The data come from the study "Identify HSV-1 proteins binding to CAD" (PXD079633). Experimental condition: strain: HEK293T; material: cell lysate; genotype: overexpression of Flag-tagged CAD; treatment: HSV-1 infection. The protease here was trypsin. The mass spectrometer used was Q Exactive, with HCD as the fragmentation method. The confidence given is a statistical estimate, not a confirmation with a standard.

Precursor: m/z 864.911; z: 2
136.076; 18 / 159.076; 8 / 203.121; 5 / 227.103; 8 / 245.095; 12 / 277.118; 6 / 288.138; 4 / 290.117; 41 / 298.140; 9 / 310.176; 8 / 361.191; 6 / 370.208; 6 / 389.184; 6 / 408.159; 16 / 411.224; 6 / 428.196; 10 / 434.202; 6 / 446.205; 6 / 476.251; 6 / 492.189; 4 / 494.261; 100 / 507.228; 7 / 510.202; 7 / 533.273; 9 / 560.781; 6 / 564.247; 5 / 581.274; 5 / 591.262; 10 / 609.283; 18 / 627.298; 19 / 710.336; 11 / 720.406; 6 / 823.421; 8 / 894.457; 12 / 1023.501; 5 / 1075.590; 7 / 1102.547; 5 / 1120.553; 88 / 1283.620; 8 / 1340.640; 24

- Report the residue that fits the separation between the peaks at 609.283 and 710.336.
  A residue mass of 101.048, that of threonine (T), matches the observed gap of 101.053.

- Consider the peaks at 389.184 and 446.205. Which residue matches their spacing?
  The step is 57.021; glycine (G) has residue mass 57.021 and matches it.

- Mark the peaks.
  310.18 is y2 | 494.26 is y4 | 609.28 is y5 | 710.34 is y6 | 823.42 is y7 | 894.46 is y8 | 1023.50 is y9 | 560.78 is y10(2+) | 1283.62 is y11 | 1340.64 is y12 | 159.08 is b2 | 290.12 is b3 | 389.18 is b4 | 446.21 is b5 | 476.25 is y4-H2O | 1102.55 is y10-H2O | 428.20 is b5-H2O | 591.26 is b6-H2O | 361.19 is a4 | 227.10 is internal PE | 288.14 is internal GMV | 298.14 is internal PEA | 411.22 is internal PEAL | 627.30 is internal PEALTD | 136.08 is immonium Y

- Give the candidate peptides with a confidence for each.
  TGMVGYPEALTDPSYK
Confidence: 0.99

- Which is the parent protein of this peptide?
  Multifunctional protein CAD (CAD, P27708), residues 31 to 46.